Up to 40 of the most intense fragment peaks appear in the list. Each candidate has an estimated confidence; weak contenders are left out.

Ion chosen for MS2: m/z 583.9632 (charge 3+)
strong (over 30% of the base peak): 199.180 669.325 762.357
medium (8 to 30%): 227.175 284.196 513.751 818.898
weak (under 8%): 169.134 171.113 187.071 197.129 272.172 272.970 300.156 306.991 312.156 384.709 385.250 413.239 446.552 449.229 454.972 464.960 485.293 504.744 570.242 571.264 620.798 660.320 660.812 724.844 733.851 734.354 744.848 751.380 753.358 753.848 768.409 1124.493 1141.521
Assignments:
m/z 272.172: y2
m/z 485.293: y4
m/z 768.409: y7
m/z 384.709: y7^2
m/z 449.229: y8^2
m/z 513.751: y9^2
m/z 1141.521: y10
m/z 571.264: y10^2
m/z 620.798: y11^2
m/z 669.325: y12^2
m/z 733.851: y13^2
m/z 762.357: y14^2
m/z 818.898: y15^2
m/z 227.175: b2
m/z 284.196: b3
m/z 413.239: b4
m/z 751.380: y7-NH3
m/z 504.744: y9-H2O^2
m/z 1124.493: y10-NH3
m/z 660.320: y12-H2O^2
m/z 660.812: y12-NH3^2
m/z 724.844: y13-H2O^2
m/z 753.358: y14-H2O^2
m/z 753.848: y14-NH3^2
m/z 199.180: a2
m/z 169.134: int(PV-CO)
m/z 171.113: int(LG)
m/z 187.071: int(GE)
m/z 197.129: int(PV)
m/z 300.156: int(LGE)
m/z 312.156: int(PVD)
m/z 570.242: int(PVDEE)
m/z 734.354: y13^2 isotope
Potential peptides:
- LLGEPVDEEGPEGRPR, probability 0.99
Modified residues: none; Chemical formula: C74H120N22O27; Mass error: -0.9 ppm; Intensity explained: 95%; Bond coverage: 11 of 15; Protein: EP300-interacting inhibitor of differentiation 2 (EID2, Q8N6I1); Location: 111-126; Neutral mass: 1748.868 Da; Order not shown by the fragments: G10-E12, G13-R14, P15-R16

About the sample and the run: Taxon: Homo sapiens. The peptides come from proteins digested with trypsin. Ion dissociation was performed by HCD.